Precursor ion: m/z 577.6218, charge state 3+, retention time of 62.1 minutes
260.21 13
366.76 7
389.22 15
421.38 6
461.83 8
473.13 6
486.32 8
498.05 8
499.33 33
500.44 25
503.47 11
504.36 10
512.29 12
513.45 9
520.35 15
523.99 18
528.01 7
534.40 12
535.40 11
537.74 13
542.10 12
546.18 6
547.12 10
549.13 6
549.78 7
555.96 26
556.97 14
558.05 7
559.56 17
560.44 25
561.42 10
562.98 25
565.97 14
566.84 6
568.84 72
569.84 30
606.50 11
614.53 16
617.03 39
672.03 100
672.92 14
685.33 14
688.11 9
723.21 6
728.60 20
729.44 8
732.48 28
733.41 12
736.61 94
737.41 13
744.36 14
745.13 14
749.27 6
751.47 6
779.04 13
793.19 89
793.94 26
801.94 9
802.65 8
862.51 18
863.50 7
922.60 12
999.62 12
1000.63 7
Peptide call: (cam)-GELTRTFHPDMEIK (75%)
Annotation:
260.21 13 y2
366.76 7 y6 2+
389.22 15 y3
421.38 6 n/a
461.83 8 n/a
473.13 6 n/a
486.32 8 n/a
498.05 8 n/a
499.33 33 n/a
500.44 25 n/a
503.47 11 n/a
504.36 10 n/a
512.29 12 n/a
513.45 9 n/a
520.35 15 y4
523.99 18 n/a
528.01 7 n/a
534.40 12 n/a
535.40 11 n/a
537.74 13 n/a
542.10 12 n/a
546.18 6 n/a
547.12 10 n/a
549.13 6 b9 2+
549.78 7 n/a
555.96 26 n/a
556.97 14 n/a
558.05 7 n/a
559.56 17 y9 2+
560.44 25 n/a
561.42 10 n/a
562.98 25 n/a
565.97 14 n/a
566.84 6 n/a
568.84 72 n/a
569.84 30 n/a
606.50 11 b10 2+
614.53 16 b5
617.03 39 n/a
672.03 100 b11 2+
672.92 14 n/a
685.33 14 n/a
688.11 9 y11 2+
723.21 6 n/a
728.60 20 n/a
729.44 8 n/a
732.48 28 y6
733.41 12 y6 isotope
736.61 94 b12 2+
737.41 13 n/a
744.36 14 y12 2+
745.13 14 n/a
749.27 6 n/a
751.47 6 n/a
779.04 13 n/a
793.19 89 b13 2+
793.94 26 n/a
801.94 9 n/a
802.65 8 n/a
862.51 18 b7
863.50 7 b7 isotope
922.60 12 n/a
999.62 12 b8
1000.63 7 b8 isotope

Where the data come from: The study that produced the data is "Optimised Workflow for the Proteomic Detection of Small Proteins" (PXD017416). Origin (species): Bacillus subtilis subsp. subtilis str. 168. Recorded for this sample: strain: 168 trp+; material: cells; extract: Lys-C digest; method: LTQ Orbitrap Elite, CID. Fragmentation method: CID. Fragment m/z values are accurate only to about 0.5.